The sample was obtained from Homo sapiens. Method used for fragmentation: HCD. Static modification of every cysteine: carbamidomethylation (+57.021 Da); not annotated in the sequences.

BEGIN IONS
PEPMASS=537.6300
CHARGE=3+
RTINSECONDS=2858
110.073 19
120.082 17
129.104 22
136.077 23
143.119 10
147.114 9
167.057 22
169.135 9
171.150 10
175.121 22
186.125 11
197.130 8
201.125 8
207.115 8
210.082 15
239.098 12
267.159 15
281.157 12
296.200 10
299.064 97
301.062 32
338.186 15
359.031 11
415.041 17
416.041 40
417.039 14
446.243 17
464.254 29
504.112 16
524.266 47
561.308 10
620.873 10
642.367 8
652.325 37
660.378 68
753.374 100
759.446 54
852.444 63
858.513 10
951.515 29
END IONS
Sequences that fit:
* KAYTPVVVTQWYR (confidence 99%)
Chemical formula: C77H115N19O19
Calculated monoisotopic mass: 1609.8617 Da
Precursor mass error: +4.0 ppm
Explained intensity: 59%
Bonds covered: 9 of 12
Measured neutral mass: 1609.868 Da
Residues the ladder does not order: K1-T4
Labelled peaks: 136.08 imm Y; 169.14 int(PV-CO); 175.12 y1; 197.13 int(PV); 201.13 int(VT); 281.16 b5^2+; 296.20 int(PVV); 338.19 y2; 446.24 b4-H2O; 464.25 b4; 524.27 y3; 561.31 b5; 642.37 b6-H2O; 652.33 y4; 660.38 b6; 753.37 y5; 759.45 b7; 852.44 y6; 858.51 b8; 951.52 y7